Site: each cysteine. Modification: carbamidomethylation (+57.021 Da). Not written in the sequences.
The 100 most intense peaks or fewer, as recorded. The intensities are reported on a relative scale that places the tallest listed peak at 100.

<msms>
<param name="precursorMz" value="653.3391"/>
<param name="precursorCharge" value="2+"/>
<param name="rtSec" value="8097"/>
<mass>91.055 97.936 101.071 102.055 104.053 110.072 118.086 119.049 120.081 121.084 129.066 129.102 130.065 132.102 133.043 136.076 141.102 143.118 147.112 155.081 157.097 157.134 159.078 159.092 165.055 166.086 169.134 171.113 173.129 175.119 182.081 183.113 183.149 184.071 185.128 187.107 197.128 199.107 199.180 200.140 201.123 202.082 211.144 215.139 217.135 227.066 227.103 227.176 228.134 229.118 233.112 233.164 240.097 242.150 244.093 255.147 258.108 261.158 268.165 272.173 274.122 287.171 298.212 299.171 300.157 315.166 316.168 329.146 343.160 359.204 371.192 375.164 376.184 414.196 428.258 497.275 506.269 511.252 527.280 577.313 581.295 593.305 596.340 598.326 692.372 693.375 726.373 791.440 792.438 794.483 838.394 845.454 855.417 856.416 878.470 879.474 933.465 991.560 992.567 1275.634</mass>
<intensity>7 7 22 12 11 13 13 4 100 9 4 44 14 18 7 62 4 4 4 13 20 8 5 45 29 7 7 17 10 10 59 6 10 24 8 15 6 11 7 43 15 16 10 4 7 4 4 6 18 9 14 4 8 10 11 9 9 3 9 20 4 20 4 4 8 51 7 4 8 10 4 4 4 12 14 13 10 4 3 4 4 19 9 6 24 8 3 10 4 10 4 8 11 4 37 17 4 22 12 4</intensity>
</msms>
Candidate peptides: {"NIADLAQEIGVY": 0.95}
PTMs: none; Molecular formula: C58H92N14O20; Error: +1.8 ppm; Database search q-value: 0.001; From protein: C-1-tetrahydrofolate synthase, cytoplasmic (NEMVEDRAFT_v1g158170, A7RG51); Residues: 331-342; Specificity: one end was not made by the enzyme
Peaks accounted for: 182.081 y1; 228.134 b2; 299.171 b3; 414.196 b4; 527.280 b5; 598.326 b6; 726.373 b7; 855.417 b8; 581.295 b6-NH3; 838.394 b8-NH3; 200.140 a2; 101.071 immonium Q; 102.055 immonium E; 136.076 immonium Y; 856.416 b8 M+1

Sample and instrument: Species sampled: Nematostella vectensis. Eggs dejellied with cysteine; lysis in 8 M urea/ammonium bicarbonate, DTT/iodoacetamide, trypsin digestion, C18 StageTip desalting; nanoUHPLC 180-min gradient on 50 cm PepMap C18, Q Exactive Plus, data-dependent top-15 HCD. Peptides were produced with trypsin as the protease. Spectra were acquired by HCD fragmentation.